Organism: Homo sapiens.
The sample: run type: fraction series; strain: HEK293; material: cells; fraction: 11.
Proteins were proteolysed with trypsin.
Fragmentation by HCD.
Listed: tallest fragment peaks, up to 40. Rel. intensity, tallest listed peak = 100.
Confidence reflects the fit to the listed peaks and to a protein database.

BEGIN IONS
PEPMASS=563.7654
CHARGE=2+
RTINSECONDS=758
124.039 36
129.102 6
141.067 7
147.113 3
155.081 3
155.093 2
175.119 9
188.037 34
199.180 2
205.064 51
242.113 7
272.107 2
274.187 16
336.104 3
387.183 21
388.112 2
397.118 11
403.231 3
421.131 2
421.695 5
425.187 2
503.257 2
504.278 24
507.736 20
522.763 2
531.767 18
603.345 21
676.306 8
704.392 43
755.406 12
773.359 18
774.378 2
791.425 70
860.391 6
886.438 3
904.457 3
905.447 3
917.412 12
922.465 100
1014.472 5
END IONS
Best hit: GM(ox)MSTVTEVR, 99%
Modifications: oxidation on M2
Molecular formula: C44H79N13O17S2
Monoisotopic mass: 1125.5158 Da
Error: +0.4 ppm
Cleavages seen: 8 of 9
Protein: Proteasome adapter and scaffold protein ECM29 (ECPAS, Q5VYK3)
Location: 1262-1271
Observed mass: 1125.516 Da
Fragment matches:
141.067 → b2-CH4SO+
175.119 → y1+
205.064 → b2+
272.107 → b3-CH4SO+
274.187 → y2+
336.104 → b3+
403.231 → y3+
504.278 → y4+
531.767 → parent-CH4SO++
603.345 → y5+
704.392 → y6+
791.425 → y7+
904.457 → y8-H2O+
922.465 → y8+